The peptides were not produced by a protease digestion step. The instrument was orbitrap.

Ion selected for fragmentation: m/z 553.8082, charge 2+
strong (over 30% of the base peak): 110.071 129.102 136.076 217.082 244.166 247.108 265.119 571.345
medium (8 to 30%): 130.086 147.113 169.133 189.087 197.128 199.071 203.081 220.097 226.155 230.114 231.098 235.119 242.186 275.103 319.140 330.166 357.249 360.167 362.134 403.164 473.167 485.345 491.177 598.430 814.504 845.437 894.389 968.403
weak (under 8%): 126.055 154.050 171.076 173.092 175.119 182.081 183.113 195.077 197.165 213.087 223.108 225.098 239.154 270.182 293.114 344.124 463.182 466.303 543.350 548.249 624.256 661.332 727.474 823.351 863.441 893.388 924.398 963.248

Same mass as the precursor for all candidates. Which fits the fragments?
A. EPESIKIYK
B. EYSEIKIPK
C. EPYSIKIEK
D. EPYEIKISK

Answer: B (EYSEIKIPK).

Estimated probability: 99%
Labelled peaks:
y1-H2O 129.10
y1-NH3 130.09
imm Y 136.08
y1 147.11
y2-H2O 226.16
y2 244.17
a2 265.12
b2-H2O 275.10
b2 293.11
internal SEI 330.17
y3 357.25
b3-H2O 362.13
y4 485.35
b4-H2O 491.18
y5 598.43
y6 727.47
y7 814.50
b7-H2O 845.44